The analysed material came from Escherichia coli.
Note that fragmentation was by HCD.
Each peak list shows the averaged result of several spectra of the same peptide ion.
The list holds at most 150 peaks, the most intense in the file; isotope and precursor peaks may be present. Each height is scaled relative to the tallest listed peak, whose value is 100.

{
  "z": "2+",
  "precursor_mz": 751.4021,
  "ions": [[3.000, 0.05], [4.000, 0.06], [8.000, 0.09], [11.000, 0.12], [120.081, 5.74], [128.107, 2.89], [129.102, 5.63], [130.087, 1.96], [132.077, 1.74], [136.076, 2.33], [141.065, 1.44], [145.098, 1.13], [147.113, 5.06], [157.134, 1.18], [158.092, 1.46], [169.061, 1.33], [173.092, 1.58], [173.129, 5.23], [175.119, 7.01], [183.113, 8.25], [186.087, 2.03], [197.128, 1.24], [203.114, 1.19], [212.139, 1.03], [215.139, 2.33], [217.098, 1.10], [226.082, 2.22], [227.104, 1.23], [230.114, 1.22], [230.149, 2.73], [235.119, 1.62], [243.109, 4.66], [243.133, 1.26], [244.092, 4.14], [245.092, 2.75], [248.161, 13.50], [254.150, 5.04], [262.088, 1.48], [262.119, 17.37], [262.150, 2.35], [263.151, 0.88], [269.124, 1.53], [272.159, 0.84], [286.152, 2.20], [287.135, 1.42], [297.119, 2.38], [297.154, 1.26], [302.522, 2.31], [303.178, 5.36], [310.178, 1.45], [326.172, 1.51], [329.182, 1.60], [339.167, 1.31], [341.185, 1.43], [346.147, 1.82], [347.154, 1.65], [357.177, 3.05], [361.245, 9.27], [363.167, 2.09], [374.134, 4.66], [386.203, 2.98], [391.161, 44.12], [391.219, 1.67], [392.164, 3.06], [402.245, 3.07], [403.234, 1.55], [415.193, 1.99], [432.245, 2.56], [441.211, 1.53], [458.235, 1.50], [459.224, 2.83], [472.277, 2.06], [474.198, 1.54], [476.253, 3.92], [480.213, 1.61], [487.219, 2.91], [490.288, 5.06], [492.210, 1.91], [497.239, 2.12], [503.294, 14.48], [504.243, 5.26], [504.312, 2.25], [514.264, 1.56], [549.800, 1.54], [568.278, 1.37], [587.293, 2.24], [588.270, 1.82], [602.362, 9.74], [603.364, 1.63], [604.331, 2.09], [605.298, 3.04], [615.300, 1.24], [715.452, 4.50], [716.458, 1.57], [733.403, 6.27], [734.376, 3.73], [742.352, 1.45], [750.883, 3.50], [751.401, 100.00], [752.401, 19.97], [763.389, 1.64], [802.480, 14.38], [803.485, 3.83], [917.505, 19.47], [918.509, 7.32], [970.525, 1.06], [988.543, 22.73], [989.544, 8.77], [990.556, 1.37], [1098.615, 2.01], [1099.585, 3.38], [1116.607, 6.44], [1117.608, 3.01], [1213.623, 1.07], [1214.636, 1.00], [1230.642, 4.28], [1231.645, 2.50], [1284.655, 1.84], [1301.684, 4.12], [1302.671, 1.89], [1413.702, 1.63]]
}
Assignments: 175.119 y1 +R, 303.178 y2 +Q, 402.245 y3 +V, 503.294 y4 +T, 602.362 y5 +V, 715.452 y6 +L, 802.480 y7 +S, 917.505 y8 +D, 988.543 y9 +A, 1116.607 y10 +Q, 1230.642 y11 +N, 1301.684 y12 +A, 272.159 b3 +VTA, 386.203 b4 +N, 514.264 b5 +Q, 158.092 y1-NH3, 286.152 y2-NH3, 970.525 y9-H2O, 1099.585 y10-NH3, 549.800 y10-H2O++, 1213.623 y11-NH3, 1284.655 y12-NH3, 183.113 b2-H2O, 254.150 b3-H2O, 497.239 b5-NH3, 568.278 b6-NH3, 173.129 a2, 751.401 precursor++, 269.124 int TAN-H2O, 287.135 int TAN, 329.182 int TVQ, 415.193 int TANQ, 603.364 y5 isotope, 716.458 y6 isotope, 803.485 y7 isotope, 918.509 y8 isotope, 989.544 y9 isotope, 990.556 y9 2nd isotope, 1117.608 y10 isotope, 1214.636 y11-NH3 isotope, 1231.645 y11 isotope, 1302.671 y12 isotope
Rank 1: VTANQADSLVTVQR (0.99)
Mods: none | Molecular formula: C62H108N20O23 | Share of listed intensity explained: 52% | Cleavages seen: 12 of 13 | Source protein: Multidrug resistance protein MdtE (mdtE, P37636) | Protein's organism: Escherichia coli